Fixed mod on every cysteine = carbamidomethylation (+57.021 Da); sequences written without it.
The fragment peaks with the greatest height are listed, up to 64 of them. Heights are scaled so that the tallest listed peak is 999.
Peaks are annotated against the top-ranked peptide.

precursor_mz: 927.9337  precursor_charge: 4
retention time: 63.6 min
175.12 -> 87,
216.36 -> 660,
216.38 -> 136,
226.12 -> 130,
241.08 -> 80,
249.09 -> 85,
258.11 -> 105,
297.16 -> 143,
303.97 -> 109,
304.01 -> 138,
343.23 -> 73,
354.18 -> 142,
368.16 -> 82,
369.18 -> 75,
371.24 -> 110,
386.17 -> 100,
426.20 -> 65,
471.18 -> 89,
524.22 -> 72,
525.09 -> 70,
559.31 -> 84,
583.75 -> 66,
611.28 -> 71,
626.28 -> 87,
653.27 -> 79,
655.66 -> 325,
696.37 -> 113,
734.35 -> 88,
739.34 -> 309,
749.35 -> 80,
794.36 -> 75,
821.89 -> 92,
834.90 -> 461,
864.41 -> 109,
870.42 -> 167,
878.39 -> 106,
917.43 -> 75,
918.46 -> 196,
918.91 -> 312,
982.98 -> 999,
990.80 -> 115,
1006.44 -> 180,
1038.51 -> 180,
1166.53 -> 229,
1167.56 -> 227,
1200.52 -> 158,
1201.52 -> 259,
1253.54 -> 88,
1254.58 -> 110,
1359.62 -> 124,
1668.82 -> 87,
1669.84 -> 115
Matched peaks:
175.12  y1+
226.12  int. QP
258.11  b3+
297.16  int. AQP
354.18  int. QPQ
368.16  b4-H2O+
369.18  int. EPAA
371.24  y3+
386.17  b4+
426.20  int. QAPE
559.31  y5+
611.28  b7+
626.28  int. PAAEEQ
655.66  y18+++
696.37  y6+
739.34  b8+
834.90  y15++
870.42  y16++
982.98  y18++
990.80  y28+++
1038.51  y19-NH3++
1167.56  y11+
1668.82  y15+
Proposed peptide: EGAQPGAQPGPEPAAEEQPQAPEQFEEAAAHSTPVR
Match probability: 90%
Calculated mass: 3707.7088 Da | Error: -0.8 ppm | Intensity explained: 51% | Cleavages seen: 12 of 35 | Protein match: Protein 4.1 (EPB41L3, E1B7S3) | Precursor neutral mass: 3707.706 Da

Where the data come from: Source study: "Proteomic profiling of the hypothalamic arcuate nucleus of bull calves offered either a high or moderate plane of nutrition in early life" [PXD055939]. Sample: Bos taurus. Conditions of this sample: material: hypothalamic arcuate nucleus. Proteolysis was carried out with trypsin. The mass spectrometer used was Q Exactive HF, with HCD as the fragmentation method.